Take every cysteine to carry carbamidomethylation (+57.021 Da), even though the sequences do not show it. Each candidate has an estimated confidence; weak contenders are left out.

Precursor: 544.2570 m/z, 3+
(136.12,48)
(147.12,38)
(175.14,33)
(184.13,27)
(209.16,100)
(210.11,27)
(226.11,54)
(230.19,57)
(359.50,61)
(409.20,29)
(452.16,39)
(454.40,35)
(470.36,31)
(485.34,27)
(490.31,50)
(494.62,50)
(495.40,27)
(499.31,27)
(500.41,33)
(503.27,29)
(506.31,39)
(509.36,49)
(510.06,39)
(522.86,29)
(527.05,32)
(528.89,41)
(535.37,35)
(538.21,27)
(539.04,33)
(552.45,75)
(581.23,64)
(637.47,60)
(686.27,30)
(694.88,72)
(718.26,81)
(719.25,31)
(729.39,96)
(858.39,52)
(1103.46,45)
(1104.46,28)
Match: NKN(deam)GIN(deam)GNVHENYR (0.70); alternatively NKNGIN(deam)GN(deam)VHENYR (0.15); alternatively NKN(deam)GINGN(deam)VHENYR (0.10)
The peaks do not settle the modification site.
Measured neutral mass: 1629.749 Da
Fragment matches (best match):
(136.12,48) "imm Y"
(147.12,38) "?"
(175.14,33) "y1+"
(184.13,27) "?"
(209.16,100) "?"
(210.11,27) "?"
(226.11,54) "b2-NH3+"
(230.19,57) "?"
(359.50,61) "?"
(409.20,29) "y6++"
(452.16,39) "y3+"
(454.40,35) "?"
(470.36,31) "?"
(485.34,27) "?"
(490.31,50) "?"
(494.62,50) "y8++"
(495.40,27) "?"
(499.31,27) "?"
(500.41,33) "?"
(503.27,29) "?"
(506.31,39) "y13+++"
(509.36,49) "?"
(510.06,39) "?"
(522.86,29) "?"
(527.05,32) "?"
(528.89,41) "?"
(535.37,35) "?"
(538.21,27) "p-H2O+++"
(539.04,33) "?"
(552.45,75) "y9++"
(581.23,64) "y4+"
(637.47,60) "y11++"
(686.27,30) "?"
(694.88,72) "y12++"
(718.26,81) "y5+"
(719.25,31) "y5+ iso1"
(729.39,96) "?"
(858.39,52) "?"
(1103.46,45) "y9+"
(1104.46,28) "y9+ iso1"

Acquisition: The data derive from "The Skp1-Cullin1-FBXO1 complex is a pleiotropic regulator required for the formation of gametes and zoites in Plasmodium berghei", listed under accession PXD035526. The sample analysed here came from Plasmodium berghei anka. The study examines the role of the SKP1/Cullin1/FBXO1 E3 ubiquitin ligase complex across Plasmodium berghei development. These runs are anti-HA co-immunoprecipitations of HA-tagged complex components (for example RBX1, SKP1, FBXO1, FBXL2, CDPK1) from purified gametocytes or ookinetes, compared with untagged wild-type controls, to identify interacting proteins. Sample details: strain: ANKA; extract: anti-HA co-immunoprecipitation. Expect fragment mass errors of up to 0.5 m/z.